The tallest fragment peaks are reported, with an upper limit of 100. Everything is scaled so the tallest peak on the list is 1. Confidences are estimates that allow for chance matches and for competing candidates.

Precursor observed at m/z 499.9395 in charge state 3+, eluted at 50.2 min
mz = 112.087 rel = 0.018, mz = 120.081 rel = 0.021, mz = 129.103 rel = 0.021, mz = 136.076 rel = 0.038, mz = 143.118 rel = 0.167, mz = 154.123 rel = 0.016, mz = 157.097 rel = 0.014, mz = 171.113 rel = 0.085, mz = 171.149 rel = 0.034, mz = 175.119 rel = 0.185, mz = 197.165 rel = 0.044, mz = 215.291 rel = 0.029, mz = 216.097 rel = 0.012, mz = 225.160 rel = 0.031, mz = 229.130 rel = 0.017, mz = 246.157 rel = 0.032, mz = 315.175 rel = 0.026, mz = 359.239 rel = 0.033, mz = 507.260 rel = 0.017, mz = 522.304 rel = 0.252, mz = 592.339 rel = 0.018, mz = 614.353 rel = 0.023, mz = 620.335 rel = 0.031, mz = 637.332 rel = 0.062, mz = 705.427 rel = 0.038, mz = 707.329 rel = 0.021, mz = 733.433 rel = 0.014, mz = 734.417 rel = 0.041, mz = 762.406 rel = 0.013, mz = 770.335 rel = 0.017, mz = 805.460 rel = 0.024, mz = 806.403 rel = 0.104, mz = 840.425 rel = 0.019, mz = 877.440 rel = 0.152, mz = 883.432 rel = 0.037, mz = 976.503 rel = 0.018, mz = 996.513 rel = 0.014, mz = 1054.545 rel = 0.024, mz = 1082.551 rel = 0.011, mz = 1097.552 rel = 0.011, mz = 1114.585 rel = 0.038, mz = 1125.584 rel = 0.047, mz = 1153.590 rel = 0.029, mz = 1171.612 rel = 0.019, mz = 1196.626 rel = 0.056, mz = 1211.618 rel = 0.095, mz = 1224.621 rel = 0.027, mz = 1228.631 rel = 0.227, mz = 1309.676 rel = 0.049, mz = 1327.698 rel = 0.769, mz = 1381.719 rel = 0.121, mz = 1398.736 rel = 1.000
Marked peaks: -
ID: none found

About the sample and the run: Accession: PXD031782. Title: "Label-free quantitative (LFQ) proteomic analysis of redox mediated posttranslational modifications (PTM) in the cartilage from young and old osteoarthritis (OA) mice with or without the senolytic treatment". The sample was taken from Mus musculus. Sample details: strain: C57BL/6; material: knee joint cartilage; health: osteoarthritis (anterior cruciate ligament transection). The digest was prepared with trypsin. The instrument was Q Exactive HF.